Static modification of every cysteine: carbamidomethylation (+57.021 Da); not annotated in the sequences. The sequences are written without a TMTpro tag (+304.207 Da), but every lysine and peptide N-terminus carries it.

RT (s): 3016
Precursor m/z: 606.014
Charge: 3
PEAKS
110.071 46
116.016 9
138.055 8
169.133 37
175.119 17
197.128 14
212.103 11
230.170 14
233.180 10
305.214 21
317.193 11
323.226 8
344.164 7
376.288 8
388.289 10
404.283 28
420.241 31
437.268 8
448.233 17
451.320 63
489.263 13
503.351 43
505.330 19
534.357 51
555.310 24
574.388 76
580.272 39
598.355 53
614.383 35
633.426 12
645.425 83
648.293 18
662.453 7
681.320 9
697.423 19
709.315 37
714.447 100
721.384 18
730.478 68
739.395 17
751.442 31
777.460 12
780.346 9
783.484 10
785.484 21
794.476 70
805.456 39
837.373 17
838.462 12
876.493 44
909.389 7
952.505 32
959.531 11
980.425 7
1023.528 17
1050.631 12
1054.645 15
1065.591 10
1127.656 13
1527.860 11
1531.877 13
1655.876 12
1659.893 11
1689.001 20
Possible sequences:
- SYPSVNIHYK, probability 0.99
Modified residues: only the fixed ones | Chemical formula: C72[13C]14H132N16[15N]4O22 | Explained intensity: 20% | Protein's organism: Rattus norvegicus
Fragment matches: 110.07 -> Imm-H, 305.21 -> whole tag, 451.32 -> y1, 555.31 -> b2, 614.38 -> y2, 721.38 -> b4-H2O, 739.40 -> b4, 751.44 -> y3, 838.46 -> b5, 952.51 -> b6, 1065.59 -> b7
Likely interfering peptide: VVAACAM[Oxidation]PVM[Oxidation]K, 3+, precursor 606.34. Ions: 503.35 -> b2, 574.39 -> b3, 598.36 -> y2, 645.43 -> b4, 697.42 -> y3, 794.48 -> y4, 805.46 -> b5, 876.49 -> b6, 1023.53 -> b7

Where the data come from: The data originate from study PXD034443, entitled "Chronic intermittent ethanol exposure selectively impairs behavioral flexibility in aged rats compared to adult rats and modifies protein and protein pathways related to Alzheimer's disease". The sample is from Rattus norvegicus. The protein sample was treated with trypsin for digestion. Mass spectrometer: Q Exactive HF.